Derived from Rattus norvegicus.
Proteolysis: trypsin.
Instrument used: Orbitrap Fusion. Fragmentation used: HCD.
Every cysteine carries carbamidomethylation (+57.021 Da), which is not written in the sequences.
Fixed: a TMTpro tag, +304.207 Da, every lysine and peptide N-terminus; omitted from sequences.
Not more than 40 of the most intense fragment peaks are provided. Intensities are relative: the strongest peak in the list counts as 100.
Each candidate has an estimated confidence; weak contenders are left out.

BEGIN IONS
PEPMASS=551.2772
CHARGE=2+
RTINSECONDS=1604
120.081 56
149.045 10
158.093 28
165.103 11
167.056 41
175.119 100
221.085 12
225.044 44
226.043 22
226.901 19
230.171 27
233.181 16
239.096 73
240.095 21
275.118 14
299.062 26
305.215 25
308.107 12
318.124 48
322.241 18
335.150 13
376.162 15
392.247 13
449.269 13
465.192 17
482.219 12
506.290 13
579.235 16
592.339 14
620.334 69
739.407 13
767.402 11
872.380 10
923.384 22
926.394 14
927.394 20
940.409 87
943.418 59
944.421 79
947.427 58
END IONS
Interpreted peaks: 120.081 -> Imm-F, 158.093 -> y1-NH3, 175.119 -> y1, 305.215 -> whole tag, 318.124 -> y2-NH3, 335.150 -> y2, 376.162 -> internal-GGNF, 392.247 -> b1, 449.269 -> b2, 465.192 -> y3-NH3, 482.219 -> y3, 506.290 -> b3, 579.235 -> y4-NH3, 592.339 -> a4, 620.334 -> b4, 739.407 -> a5, 767.402 -> b5
Candidates, best first:
  SGGNFCR - 0.99
Modifications: only the fixed ones; Monoisotopic mass: 1100.5358 Da; Precursor error: +3.7 ppm; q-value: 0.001; Source protein: Glutamate receptor ionotropic, NMDA 2B (Grin2b, Q00960); Protein positions: 1210-1216; Organism: Rattus norvegicus; Precursor neutral mass: 1100.540 Da